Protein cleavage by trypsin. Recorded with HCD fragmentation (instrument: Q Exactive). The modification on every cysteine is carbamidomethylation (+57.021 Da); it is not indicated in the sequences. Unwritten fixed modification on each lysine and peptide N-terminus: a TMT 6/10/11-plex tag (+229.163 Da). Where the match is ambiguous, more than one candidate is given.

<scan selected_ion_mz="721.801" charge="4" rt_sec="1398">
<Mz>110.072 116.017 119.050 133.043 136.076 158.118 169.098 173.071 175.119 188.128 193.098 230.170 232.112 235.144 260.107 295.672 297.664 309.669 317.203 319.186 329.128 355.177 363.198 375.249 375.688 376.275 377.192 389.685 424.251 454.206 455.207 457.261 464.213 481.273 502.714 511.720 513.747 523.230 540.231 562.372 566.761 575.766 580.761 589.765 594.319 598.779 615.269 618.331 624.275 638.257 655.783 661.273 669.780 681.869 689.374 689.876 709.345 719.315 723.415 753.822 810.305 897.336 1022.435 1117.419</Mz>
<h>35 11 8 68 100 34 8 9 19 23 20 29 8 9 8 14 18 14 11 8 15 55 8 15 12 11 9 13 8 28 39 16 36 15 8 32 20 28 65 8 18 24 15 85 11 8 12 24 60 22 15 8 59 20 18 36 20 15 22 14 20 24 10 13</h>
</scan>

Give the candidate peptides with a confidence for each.
GHGHCEN(+0.98)GVCVCAVGYSGDDCSTR
Posterior probability: 99%

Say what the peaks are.
  110.072 H immonium
  133.043 C(cam) immonium
  136.076 Y immonium
  175.119 y1
  230.170 whole tag
  232.112 internal VC-CO
  260.107 internal VC
  309.669 b4²⁺
  363.198 y3
  389.685 b5²⁺
  424.251 b2
  454.206 b6²⁺
  481.273 b3
  502.714 b7-H2O²⁺
  511.720 b7²⁺
  523.230 y4
  540.231 b8²⁺
  580.761 b9-H2O²⁺
  589.765 b9²⁺
  618.331 b4
  638.257 y5
  661.273 b10-NH3²⁺
  669.780 b10²⁺
  719.315 b11²⁺
  810.305 y7
  897.336 y8
  1022.435 b7
  1117.419 y10